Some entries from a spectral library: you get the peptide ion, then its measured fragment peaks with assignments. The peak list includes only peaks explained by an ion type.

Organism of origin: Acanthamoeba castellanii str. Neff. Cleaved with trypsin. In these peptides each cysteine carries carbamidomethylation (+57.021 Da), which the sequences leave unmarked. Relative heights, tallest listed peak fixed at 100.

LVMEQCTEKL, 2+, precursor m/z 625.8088
(101.071, 7) (imm. Q); (102.055, 6) (imm. E); (104.053, 12) (imm. M); (185.165, 89) (a2); (213.160, 39) (b2); (260.197, 13) (y2)
(490.285, 6) (y4); (650.320, 12) (y5); (778.377, 19) (y6); (907.420, 32) (y7); (1038.460, 100) (y8)
Assignment confidence: 99%

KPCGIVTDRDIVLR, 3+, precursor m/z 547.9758
(101.108, 1) (a1); (175.119, 7) (y1); (226.154, 2) (b2); (258.089, 1) (int PC); (500.355, 3) (y4); (541.973, 2) (prec-H2O 3+)
(771.481, 6) (y6); (1086.628, 2) (y9); (1199.700, 1) (y10); (1256.731, 16) (y11); (1354.705, 2) (b12); (1416.760, 31) (y12)
(1496.788, 4) (y13-NH3); (1513.811, 100) (y13); (1641.911, 59) (prec)
Assignment confidence: 99%

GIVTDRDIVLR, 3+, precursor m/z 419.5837
(143.118, 38) (a2); (158.092, 2) (y1-NH3); (171.113, 9) (b2); (173.129, 1) (int VT-CO); (175.119, 7) (y1); (201.124, 1) (int VT)
(288.203, 2) (y2); (387.273, 1) (y3); (500.355, 4) (y4); (615.383, 2) (y5); (771.484, 10) (y6); (869.485, 3) (y7-NH3)
(886.510, 5) (y7); (970.532, 4) (y8-NH3); (987.558, 38) (y8); (1068.613, 8) (y9-H2O); (1086.626, 100) (y9)
Assignment confidence: 99%

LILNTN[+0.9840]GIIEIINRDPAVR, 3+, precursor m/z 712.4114
(175.119, 6) (y1); (199.180, 42) (a2); (227.175, 27) (b2); (228.134, 5) (int LN); (340.260, 2) (b3); (442.277, 57) (y4)
(955.028, 3) (y17 2+); (1053.616, 5) (y9); (1182.662, 4) (y10); (1295.740, 10) (y11); (1408.825, 5) (y12); (1465.849, 58) (y13)
(1563.846, 4) (y14-NH3); (1580.875, 44) (y14); (1663.901, 4) (y15-H2O); (1681.920, 43) (y15); (1795.966, 65) (y16); (1891.022, 28) (y17-H2O)
(1909.049, 100) (y17); (2022.121, 2) (y18)
Assignment confidence: 90%